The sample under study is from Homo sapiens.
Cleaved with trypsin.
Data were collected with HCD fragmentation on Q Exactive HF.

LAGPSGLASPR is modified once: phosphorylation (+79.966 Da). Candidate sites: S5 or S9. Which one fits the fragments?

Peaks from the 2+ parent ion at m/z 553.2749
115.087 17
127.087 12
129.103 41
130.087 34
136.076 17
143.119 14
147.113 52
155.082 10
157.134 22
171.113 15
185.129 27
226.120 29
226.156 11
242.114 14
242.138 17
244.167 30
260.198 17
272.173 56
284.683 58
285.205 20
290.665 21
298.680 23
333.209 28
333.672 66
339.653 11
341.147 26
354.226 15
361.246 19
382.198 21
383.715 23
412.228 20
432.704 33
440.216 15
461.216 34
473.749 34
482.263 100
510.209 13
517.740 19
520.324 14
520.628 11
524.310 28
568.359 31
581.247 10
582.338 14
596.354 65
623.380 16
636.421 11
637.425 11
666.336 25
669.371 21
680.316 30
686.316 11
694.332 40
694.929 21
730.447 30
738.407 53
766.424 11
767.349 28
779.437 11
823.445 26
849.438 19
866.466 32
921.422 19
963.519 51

The ions y4 at 510.209 and y6 at 680.316 fit S9 and not S5. The residue carrying it is S9: LAGPSGLAS[Phospho]PR.

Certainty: 99%
Fragment assignments:
a2: 157.134
b2: 185.129
internal AGP: 226.120
internal GPS: 242.114
y2: 272.173
y8-H3PO4++: 383.715
y4-H3PO4: 412.228
y8++: 432.704
y9++: 461.216
y4: 510.209
y6-H3PO4: 582.338
y7-H3PO4: 669.371
y6: 680.316
y8-H3PO4: 766.424
y7: 767.349
y9-H3PO4: 823.445
y9: 921.422